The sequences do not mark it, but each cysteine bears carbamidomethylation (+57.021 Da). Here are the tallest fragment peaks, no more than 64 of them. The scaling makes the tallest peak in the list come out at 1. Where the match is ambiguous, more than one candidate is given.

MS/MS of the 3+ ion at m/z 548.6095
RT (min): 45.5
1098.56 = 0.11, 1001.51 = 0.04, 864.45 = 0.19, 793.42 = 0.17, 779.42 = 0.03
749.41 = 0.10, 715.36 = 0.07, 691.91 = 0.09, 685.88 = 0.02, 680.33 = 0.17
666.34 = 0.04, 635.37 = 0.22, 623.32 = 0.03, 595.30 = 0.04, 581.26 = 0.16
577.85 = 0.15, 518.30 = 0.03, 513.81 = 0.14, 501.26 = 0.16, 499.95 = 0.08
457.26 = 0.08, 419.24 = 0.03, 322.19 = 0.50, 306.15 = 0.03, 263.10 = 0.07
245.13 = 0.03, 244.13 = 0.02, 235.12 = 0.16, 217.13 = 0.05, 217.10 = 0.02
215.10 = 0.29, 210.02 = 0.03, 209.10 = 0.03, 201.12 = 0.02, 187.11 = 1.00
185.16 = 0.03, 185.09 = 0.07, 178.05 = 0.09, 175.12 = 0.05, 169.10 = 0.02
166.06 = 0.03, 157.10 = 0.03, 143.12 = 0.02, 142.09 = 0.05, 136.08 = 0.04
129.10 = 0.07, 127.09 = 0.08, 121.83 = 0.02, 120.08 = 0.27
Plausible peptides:
1) DVSPFPHAIVGSDFR | secure, 99%
Modifications: none | Calculated monoisotopic mass: 1642.8104 Da | Precursor mass error: -2.2 ppm | Share of listed intensity explained: 73% | Cleavages seen: 10 of 14 | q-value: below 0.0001 | Protein match: biotin carboxylase (RAM_21220, A0A9R0NY31) | Taxon: Amycolatopsis mediterranei | Observed mass: 1642.807 Da
Ions assigned:
120.08: F immonium
129.10: int(VG-28)
157.10: int(VG)
175.12: y1
185.09: int(SP)
187.11: a2
209.10: int(HA)
215.10: b2
217.13: int(PF-28)
235.12: int(PH)
244.13: int(VGS)
245.13: int(PF)
263.10: int(DF)
306.15: int(PHA)
322.19: y2
419.24: int(PHAI)
501.26: y9^2
518.30: int(PHAIV)
581.26: y5
595.30: b12-18^2
623.32: y11^2
680.33: y6
715.36: y13^2
793.42: y7
864.45: y8
1001.51: y9
1098.56: y10

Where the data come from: Taxon: Amycolatopsis mediterranei S699. Experimental condition: material: cells. Proteolysis was carried out with trypsin. The mass spectrometer used for acquisition was Q Exactive.